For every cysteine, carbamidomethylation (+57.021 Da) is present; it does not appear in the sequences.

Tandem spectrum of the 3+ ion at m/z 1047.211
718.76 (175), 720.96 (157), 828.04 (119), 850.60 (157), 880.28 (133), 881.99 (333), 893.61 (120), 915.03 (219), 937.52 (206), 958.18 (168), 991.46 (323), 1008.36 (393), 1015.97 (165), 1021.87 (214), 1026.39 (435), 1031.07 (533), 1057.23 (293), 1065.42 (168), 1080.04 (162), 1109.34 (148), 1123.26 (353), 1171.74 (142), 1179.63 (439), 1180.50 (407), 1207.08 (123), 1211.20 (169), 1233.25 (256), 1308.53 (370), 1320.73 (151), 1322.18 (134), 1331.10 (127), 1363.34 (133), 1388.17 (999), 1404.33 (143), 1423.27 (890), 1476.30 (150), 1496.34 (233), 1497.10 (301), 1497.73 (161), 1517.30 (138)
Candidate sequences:
  ANVLVLDDPTNHLDLESITALNDGMIAFK - 90%
Modified residues: none; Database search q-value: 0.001; Protein's organism: Trichococcus patagoniensis; Precursor neutral mass: 3138.611 Da
Interpreted peaks: b16++ at 880.28, y24+++ at 881.99, b17-H2O++ or y25+++ at 915.03, b9 at 937.52, y9 at 1008.36, b19++ at 1031.07, b21++ at 1123.26, y24++ at 1322.18, b26++ at 1388.17, b28++ at 1497.10

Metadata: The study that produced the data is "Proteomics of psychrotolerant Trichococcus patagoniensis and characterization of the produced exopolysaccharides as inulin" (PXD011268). The biological source of the sample is Trichococcus patagoniensis. Sample details: strain: DSM 18806T; material: cells; treatment: growth at 30 °C; extract: French press lysate, in-gel tryptic digest; fraction: gel slice b. enzyme=trypsin. Fragmentation by CID; spectra measured on LTQ Orbitrap. Fragment masses are of low resolution, good to about 0.5 m/z.